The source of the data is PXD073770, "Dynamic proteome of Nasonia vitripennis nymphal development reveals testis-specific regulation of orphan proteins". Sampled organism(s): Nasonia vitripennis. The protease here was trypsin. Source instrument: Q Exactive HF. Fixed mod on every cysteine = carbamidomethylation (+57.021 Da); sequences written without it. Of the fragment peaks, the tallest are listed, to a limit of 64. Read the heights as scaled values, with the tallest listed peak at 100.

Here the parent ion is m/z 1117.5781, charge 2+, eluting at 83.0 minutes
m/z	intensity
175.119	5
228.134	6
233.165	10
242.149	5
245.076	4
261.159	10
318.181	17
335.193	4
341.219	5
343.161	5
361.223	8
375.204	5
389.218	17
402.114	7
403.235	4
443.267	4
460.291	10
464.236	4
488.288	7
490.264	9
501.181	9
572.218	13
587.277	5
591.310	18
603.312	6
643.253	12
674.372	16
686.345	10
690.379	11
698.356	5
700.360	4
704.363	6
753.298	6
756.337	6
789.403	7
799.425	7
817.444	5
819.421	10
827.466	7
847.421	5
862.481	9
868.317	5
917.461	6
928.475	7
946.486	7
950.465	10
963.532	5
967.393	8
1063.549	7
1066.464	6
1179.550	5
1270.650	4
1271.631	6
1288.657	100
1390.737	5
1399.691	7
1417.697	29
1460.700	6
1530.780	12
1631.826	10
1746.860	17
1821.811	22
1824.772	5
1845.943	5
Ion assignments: y4 403.235, y5 +S 490.264, y6 +T 591.310, y7 +V 690.379, y8 +E 819.421, y9 +M 950.465, y10 +L 1063.549, y12 +PQ 1288.657, y13 +E 1417.697, y14 +L 1530.780, y15 +T 1631.826, y16 +D 1746.860, y17 +V 1845.943, b2 +FL 261.159, b3 +G 318.181, b4 +A 389.218, b5 +V 488.288, b6 +D 603.312, b7 +T 704.363, b8 +L 817.444, b9 +E 946.486, y12-H2O 1270.650, y12-NH3 1271.631, y13-H2O 1399.691, b7-H2O 686.345, b8-H2O 799.425, b9-H2O 928.475, a2 233.165, a4 361.223, a5 460.291, internal GAV 228.134, internal QL 242.149, internal LGAV 341.219, internal GAVD 343.161, internal PQLMEV 698.356
Best match: FLGAVDTLEPQLMEVTSGQAK, probability 90%
Calculated mass: 2233.1300 Da | Explained intensity: 67% | Bonds covered: 15 of 20 | Protein match: Protein stoned-B (A0A7M7TDC4) | Protein's organism: Nasonia vitripennis | Observed mass: 2233.142 Da | Residues the ladder does not order: F1-L2, P10-Q11, G18-K21